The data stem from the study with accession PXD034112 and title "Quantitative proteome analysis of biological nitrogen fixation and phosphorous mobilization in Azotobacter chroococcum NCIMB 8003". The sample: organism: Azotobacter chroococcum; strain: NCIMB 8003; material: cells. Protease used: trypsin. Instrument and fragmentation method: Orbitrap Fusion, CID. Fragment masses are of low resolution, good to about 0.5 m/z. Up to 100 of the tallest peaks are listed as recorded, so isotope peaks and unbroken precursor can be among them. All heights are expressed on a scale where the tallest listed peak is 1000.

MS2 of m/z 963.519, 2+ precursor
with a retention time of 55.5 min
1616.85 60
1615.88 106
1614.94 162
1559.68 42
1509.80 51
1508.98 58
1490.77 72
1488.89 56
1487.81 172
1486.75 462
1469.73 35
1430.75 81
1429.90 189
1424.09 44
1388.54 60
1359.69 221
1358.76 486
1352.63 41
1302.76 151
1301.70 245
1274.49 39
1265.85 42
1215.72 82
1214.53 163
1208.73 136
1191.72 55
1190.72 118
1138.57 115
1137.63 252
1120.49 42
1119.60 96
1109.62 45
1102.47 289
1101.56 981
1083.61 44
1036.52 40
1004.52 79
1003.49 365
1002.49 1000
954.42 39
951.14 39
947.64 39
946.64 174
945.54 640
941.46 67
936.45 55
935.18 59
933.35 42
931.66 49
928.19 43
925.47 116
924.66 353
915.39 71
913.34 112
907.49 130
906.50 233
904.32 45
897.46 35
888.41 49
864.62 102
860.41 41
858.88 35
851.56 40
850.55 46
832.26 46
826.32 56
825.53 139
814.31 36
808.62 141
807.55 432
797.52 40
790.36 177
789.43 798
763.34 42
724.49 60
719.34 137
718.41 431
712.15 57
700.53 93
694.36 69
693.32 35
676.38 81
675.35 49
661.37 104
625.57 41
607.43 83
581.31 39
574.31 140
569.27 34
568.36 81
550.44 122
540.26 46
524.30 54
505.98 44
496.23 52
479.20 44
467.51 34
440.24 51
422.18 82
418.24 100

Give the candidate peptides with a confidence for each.
TPIGAGAGSIVGGVAGSGVGEGR
Assignment confidence: firm, 99%
Other candidates: none close

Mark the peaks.
  418.24 y4
  422.18 b5-H2O
  440.24 b5
  540.26 a7
  550.44 b7-H2O
  568.36 b7
  569.27 b7 iso1
  574.31 y6
  607.43 b8-H2O
  661.37 y7
  694.36 b9-H2O
  718.41 y8
  719.34 y8 iso1
  789.43 y9
  790.36 y9 iso1
  797.52 a10
  807.55 b10-H2O
  808.62 b10-H2O iso1
  825.53 b10
  864.62 y21^2
  888.41 y10
  906.50 b11-H2O
  907.49 b11-H2O iso1
  913.34 y22^2
  924.66 b11
  925.47 b11 iso1
  945.54 y11
  946.64 y11 iso1
  1002.49 y12
  1003.49 y12 iso1
  1083.61 y13-H2O
  1101.56 y13
  1102.47 y13 iso1
  1119.60 b14-H2O
  1120.49 b14-H2O iso1
  1137.63 b14
  1138.57 b14 iso1
  1190.72 b15-H2O
  1191.72 b15-H2O iso1
  1208.73 b15
  1265.85 b16
  1301.70 y15
  1302.76 y15 iso1
  1352.63 b17
  1358.76 y16
  1359.69 y16 iso1
  1429.90 y17
  1430.75 y17 iso1
  1469.73 y18-NH3
  1486.75 y18
  1487.81 y18 iso1
  1490.77 b19-H2O
  1508.98 b19
  1509.80 b19 iso1
  1614.94 y20
  1615.88 y20 iso1

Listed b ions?
b5, b7, b10, b11, b14, b15, b16, b17 and b19.

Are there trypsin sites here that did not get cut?
Count: 0.

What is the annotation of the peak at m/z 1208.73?
What appears at m/z 1208.73 is b15, namely the first 15 residues (TPIGAGAGSIVGGVA), charge 1+.